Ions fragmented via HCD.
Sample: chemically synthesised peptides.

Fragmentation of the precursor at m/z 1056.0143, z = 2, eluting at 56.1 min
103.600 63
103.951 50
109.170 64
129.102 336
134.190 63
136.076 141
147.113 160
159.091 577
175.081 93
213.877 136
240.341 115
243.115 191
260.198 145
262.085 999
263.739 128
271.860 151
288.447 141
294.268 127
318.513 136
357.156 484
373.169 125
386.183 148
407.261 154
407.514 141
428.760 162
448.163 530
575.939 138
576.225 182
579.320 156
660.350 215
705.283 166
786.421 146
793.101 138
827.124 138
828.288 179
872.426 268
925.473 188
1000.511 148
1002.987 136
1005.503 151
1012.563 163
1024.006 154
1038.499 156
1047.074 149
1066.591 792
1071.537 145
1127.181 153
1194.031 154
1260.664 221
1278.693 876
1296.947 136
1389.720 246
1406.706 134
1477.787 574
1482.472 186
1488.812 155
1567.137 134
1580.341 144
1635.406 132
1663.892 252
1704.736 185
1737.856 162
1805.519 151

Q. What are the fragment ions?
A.
ion	m/z
b(2)	262.085
y(11)	1278.693
y(9)	1066.591
immonium W	159.091
y(13)	1477.787
b(3)	448.163
y(1)-H2O	129.102
y(14)	1663.892
y(12)-NH3	1389.720
y(11)-H2O	1260.664
y(15)²⁺	925.473
b(14)	1704.736
b(5)	705.283
y(1)	147.113
y(5)	579.320
y(3)	407.261
y(16)²⁺	1005.503
int WAQ	386.183
y(2)	260.198
int WW	373.169

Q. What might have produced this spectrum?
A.
#1 TC[+57.0215]WWAQPDFRAIGDFLK (prob. 99%)

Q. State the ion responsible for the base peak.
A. m/z 262.085: b(2), the first 2 residues (TC), charge 1+.

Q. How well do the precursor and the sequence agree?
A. The computed m/z is 1056.0120; the error is therefore +2.2 ppm.